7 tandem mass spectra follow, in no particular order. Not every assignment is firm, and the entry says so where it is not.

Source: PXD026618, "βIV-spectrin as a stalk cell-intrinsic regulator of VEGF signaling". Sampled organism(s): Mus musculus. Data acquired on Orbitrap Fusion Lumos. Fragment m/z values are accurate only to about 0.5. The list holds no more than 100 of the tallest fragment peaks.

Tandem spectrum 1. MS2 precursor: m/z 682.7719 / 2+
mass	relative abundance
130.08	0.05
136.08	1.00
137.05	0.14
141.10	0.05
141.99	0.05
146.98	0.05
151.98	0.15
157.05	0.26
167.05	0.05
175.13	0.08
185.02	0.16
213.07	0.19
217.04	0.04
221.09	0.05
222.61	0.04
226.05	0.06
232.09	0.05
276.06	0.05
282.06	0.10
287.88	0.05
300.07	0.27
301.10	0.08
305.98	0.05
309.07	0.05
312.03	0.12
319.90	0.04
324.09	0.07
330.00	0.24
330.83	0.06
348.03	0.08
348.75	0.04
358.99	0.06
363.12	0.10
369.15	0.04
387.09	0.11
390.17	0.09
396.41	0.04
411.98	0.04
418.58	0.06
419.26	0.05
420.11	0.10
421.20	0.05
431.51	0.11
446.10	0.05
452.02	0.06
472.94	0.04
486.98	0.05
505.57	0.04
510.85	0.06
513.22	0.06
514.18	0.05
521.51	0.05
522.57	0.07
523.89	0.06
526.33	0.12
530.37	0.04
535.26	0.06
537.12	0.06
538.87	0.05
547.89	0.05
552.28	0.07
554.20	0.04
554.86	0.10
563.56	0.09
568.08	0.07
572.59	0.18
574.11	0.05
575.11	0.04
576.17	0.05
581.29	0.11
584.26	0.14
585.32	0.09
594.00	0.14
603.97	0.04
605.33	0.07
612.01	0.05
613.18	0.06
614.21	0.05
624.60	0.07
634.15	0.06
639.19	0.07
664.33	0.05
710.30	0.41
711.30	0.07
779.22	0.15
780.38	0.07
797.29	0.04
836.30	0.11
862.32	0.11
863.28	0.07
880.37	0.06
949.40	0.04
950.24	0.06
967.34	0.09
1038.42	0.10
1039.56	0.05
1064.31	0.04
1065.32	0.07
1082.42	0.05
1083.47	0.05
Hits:
1) SPDSTS[+79.9663]PSYSTR 90%
2) SPDST[+79.9663]SPSYSTR 5%
These differ only in where the modification sits.
Precursor mass error: -0.0 ppm
Protein: Trafficking protein particle complex subunit 12 (Trappc12, Q8K2L8)
Neutral mass: 1363.529 Da
Labelled peaks (first sequence): 136.08 = imm Y | 710.30 = y6+ | 300.07 = b3+ | 157.05 = a2+ or y1-H2O+ | 185.02 = b2+ | 779.22 = y7-H3PO4+ | 526.33 = y4+ | 387.09 = b4+ | 282.06 = b3-H2O+ | 363.12 = y3+ | 390.17 = y7-H3PO4++ | 967.34 = y9-H3PO4+ | 175.13 = y1+ | 780.38 = y7-H3PO4+ M+1 | 1065.32 = y9+ | 711.30 = y6+ M+1 | 880.37 = y8-H3PO4+ | 613.18 = y5+ | 1082.42 = y10-H3PO4+ | 167.05 = b2-H2O+ | 276.06 = y2+ | 369.15 = b4-H2O+

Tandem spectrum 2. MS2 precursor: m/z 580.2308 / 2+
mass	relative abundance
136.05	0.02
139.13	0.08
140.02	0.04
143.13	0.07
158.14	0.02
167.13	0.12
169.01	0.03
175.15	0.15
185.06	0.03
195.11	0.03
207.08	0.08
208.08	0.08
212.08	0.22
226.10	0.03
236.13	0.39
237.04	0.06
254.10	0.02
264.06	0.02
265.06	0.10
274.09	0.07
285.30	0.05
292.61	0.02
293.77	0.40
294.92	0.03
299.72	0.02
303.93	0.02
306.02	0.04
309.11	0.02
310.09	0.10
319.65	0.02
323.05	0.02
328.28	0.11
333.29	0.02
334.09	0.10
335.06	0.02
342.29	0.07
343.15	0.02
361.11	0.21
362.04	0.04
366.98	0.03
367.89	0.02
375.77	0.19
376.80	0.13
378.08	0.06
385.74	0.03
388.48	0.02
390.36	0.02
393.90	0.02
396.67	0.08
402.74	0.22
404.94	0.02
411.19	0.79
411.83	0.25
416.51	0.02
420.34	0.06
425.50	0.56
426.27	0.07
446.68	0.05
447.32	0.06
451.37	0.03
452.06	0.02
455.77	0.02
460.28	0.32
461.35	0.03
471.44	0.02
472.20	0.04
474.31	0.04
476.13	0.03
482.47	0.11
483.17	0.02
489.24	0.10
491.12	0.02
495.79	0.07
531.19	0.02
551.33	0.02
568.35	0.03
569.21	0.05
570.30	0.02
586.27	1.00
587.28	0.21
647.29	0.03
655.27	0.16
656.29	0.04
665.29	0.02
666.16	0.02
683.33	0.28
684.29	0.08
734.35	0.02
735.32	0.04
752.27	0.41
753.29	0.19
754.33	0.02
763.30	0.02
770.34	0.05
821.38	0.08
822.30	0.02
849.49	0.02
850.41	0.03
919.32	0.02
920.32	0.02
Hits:
1) AAS[+79.9663]PS[+79.9663]PQSVR 99%
Precursor mass error: -0.1 ppm
Protein: Serine/arginine repetitive matrix protein 1 (Srrm1, Q52KI8)
Neutral mass: 1158.447 Da
Labelled peaks: 586.27 = y5+ | 425.50 = y7++ | 752.27 = y7-H3PO4+ | 293.77 = y5++ | 460.28 = y8-H3PO4++ | 212.08 = b3-H3PO4+ | 361.11 = y3+ | 587.28 = y5+ M+1 | 753.29 = y6+ | 655.27 = y6-H3PO4+ | 175.15 = y1+ | 328.28 = y6-H3PO4++ | 310.09 = b3+ | 489.24 = y4+ | 274.09 = y2+ | 143.13 = b2+ | 656.29 = y6-H3PO4+ M+1 | 362.04 = y3+ M+1 | 735.32 = y6-H2O+ | 472.20 = y4-NH3+ | 568.35 = y5-H2O+ | 476.13 = b5-H3PO4+ | 850.41 = y7+ | 158.14 = y1-NH3+ | 754.33 = y6+ M+1 | 919.32 = y8-H3PO4+ | 309.11 = b4-H3PO4+

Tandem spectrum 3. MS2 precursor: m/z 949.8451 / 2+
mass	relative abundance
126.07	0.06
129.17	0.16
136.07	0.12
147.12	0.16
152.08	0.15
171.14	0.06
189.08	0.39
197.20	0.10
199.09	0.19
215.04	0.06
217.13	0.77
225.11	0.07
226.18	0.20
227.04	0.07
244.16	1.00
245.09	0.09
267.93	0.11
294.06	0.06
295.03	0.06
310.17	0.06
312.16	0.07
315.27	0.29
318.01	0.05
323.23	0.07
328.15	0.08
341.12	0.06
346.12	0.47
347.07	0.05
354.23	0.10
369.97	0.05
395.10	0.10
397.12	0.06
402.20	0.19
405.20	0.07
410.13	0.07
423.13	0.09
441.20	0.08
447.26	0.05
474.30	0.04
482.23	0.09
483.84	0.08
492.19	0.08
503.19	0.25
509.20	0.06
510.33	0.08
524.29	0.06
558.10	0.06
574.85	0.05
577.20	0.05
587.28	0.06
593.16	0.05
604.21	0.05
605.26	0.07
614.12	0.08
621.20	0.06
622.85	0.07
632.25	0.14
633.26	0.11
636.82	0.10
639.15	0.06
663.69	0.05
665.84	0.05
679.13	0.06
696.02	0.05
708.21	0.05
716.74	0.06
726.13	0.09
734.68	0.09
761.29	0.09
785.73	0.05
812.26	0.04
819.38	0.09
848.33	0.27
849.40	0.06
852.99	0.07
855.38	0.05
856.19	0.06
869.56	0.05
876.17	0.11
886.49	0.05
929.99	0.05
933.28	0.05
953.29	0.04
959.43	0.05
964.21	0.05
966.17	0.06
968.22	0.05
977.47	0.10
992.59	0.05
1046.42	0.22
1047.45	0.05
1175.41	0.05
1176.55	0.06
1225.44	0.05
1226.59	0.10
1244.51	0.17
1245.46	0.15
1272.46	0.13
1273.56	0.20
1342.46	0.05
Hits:
1) SEEIS[+79.9663]ES[+79.9663]ESEETSAPK 98%
Precursor mass error: +0.1 ppm
Protein: Atrophin-1 (Atn1, O35126)
Neutral mass: 1897.676 Da
Labelled peaks: 244.16 = y2+ | 217.13 = b2+ | 346.12 = b3+ | 189.08 = a2+ | 315.27 = y3+ | 848.33 = y8+ | 503.19 = y5+ | 1046.42 = y10-H3PO4+ | 226.18 = y2-H2O+ | 1273.56 = y11+ | 199.09 = b2-H2O+ | 402.20 = y4+ | 147.12 = y1+ | 129.17 = y1-H2O+ | 632.25 = y6+ | 977.47 = y9+ | 761.29 = y7+ | 441.20 = b4-H2O+ | 328.15 = b3-H2O+ | 849.40 = y8+ M+1 | 1047.45 = y10-H3PO4+ M+1 | 1175.41 = y11-H3PO4+ | 318.01 = a3+ | 1342.46 = y12-H3PO4+ | 959.43 = y9-H2O+ | 953.29 = b8-H3PO4+

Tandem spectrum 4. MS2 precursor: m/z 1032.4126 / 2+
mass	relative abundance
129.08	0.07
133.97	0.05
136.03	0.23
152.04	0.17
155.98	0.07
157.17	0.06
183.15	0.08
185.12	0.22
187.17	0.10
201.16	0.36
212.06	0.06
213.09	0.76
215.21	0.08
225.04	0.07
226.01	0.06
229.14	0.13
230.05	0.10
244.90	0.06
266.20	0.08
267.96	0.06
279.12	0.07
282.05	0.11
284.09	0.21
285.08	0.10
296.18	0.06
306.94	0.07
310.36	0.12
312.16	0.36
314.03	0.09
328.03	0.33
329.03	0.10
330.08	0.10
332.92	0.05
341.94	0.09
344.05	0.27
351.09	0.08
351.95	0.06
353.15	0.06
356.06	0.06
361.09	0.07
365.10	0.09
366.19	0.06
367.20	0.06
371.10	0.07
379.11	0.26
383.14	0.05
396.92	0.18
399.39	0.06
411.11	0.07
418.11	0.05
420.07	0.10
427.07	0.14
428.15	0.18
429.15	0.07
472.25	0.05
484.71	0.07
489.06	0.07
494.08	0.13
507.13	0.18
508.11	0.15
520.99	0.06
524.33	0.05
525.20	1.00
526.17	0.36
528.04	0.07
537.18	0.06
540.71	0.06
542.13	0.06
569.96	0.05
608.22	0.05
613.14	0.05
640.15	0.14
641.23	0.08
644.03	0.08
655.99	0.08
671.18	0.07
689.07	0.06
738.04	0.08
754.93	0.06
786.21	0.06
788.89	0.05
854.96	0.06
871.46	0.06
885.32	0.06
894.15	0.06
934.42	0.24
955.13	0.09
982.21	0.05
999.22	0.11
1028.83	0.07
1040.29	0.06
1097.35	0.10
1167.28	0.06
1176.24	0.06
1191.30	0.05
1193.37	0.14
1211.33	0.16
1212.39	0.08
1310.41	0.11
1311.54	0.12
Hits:
1) DLDPDVVT[+79.9663]EDEDDPGSHK with an M+1 precursor 99%
Protein: Bromodomain adjacent to zinc finger domain protein 1A (Baz1a, O88379)
Neutral mass: 2062.811 Da (M+1 peak)
Labelled peaks: 525.20 = y5+ | 201.16 = a2+ | 526.17 = y5+ M+1 | 344.05 = b3+ | 284.09 = y2+ | 507.13 = y5-H2O+ | 428.15 = y4+ | 1211.33 = y11-H3PO4+ | 640.15 = y6+ | 229.14 = b2+ | 999.22 = y9+ | 1310.41 = y12-H3PO4+ | 1212.39 = y11-H3PO4+ M+1 | 371.10 = y3+ | 129.08 = y1-H2O+ | 411.11 = y4-NH3+ | 429.15 = y4+ M+1 | 982.21 = y9-NH3+

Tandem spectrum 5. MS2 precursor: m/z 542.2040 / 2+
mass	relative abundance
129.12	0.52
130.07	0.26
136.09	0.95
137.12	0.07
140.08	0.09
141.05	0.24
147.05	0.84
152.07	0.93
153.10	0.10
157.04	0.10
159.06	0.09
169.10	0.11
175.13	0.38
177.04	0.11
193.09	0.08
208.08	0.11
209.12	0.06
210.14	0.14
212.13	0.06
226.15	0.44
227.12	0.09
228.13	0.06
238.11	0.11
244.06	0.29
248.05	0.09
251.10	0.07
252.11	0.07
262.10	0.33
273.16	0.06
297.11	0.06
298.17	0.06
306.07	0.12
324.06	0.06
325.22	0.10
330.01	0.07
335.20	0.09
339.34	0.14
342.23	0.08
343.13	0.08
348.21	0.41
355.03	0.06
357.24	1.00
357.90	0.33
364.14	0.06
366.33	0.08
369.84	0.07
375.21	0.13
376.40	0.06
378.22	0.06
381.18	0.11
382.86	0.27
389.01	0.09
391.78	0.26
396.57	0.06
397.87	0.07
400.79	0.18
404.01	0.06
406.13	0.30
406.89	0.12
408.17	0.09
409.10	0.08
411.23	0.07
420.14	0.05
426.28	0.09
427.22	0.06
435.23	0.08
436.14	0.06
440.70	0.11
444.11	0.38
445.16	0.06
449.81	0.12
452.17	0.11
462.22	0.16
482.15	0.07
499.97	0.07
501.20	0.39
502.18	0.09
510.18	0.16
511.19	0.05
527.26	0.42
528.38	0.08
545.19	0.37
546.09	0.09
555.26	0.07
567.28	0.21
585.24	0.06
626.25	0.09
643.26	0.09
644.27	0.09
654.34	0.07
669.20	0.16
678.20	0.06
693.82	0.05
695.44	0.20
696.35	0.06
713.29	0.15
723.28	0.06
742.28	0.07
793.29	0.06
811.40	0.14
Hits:
1) SSS[+79.9663]VT[+79.9663]SIDK 60%
2) SSS[+79.9663]VTS[+79.9663]IDK 35%
These differ only in where the modification sits.
Protein: Syntaxin-binding protein 5 (Stxbp5, Q8K400)
Neutral mass: 1082.393 Da
Labelled peaks (first sequence): 147.05 = y1+ or a2+ | 129.12 = y1-H2O+ | 175.13 = b2+ | 545.19 = y5-H3PO4+ | 262.10 = y2+ | 244.06 = b3-H3PO4+ or y2-H2O+ | 462.22 = y4+ | 811.40 = y7-H3PO4+ | 375.21 = y3+ | 157.04 = b2-H2O+ | 626.25 = y5-NH3+ | 643.26 = y5+ | 546.09 = y5-H3PO4+ M+1 | 343.13 = b4-H3PO4+ | 342.23 = b3+ | 742.28 = y6+ | 324.06 = b3-H2O+

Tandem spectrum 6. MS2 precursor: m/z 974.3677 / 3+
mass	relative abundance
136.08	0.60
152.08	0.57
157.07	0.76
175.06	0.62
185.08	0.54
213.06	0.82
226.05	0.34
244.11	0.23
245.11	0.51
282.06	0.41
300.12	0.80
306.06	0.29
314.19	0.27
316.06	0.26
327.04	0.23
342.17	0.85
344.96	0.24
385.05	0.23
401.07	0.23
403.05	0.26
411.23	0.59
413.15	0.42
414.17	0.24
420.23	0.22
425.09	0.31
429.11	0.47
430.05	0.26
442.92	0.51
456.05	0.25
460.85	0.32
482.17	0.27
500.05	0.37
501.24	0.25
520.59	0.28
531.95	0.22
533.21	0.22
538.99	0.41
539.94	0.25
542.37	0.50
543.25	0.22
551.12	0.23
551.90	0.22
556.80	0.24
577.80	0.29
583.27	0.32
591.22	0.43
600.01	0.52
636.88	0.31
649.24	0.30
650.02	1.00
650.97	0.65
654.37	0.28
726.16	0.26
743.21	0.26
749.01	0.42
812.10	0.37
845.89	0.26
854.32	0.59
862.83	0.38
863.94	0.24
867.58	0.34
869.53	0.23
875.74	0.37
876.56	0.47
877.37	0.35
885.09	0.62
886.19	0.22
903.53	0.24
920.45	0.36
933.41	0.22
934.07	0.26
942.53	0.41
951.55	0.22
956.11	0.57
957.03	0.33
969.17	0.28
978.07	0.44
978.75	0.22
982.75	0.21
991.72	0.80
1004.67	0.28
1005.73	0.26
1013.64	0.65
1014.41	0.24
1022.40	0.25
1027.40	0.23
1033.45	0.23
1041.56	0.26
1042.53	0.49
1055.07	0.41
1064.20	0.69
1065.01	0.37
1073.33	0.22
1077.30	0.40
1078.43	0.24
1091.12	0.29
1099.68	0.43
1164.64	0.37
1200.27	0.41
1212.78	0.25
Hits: no peptide assigned
Neutral mass: 2920.081 Da

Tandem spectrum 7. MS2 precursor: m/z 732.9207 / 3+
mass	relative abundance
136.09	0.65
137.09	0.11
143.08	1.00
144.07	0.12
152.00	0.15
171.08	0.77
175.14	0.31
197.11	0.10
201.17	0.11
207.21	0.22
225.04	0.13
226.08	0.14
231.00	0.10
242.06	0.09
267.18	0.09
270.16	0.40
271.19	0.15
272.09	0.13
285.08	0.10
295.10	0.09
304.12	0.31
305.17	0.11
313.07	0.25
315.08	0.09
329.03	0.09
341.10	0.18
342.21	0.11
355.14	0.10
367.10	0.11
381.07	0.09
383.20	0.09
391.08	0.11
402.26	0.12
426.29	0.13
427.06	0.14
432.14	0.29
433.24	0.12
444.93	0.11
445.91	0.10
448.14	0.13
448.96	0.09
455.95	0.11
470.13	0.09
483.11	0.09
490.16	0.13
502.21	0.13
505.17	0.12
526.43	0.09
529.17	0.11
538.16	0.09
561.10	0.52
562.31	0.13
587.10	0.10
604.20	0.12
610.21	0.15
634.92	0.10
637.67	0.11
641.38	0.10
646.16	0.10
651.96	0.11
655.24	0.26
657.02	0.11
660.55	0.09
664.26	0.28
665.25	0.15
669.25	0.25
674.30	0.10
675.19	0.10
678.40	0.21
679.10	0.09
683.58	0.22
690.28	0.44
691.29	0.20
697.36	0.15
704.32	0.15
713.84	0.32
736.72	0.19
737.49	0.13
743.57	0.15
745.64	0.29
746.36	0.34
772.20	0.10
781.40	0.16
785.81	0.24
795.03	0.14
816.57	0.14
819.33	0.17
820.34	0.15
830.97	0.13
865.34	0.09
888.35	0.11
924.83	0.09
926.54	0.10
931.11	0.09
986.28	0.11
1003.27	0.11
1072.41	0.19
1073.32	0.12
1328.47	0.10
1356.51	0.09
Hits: no confident match
Neutral mass: 2195.740 Da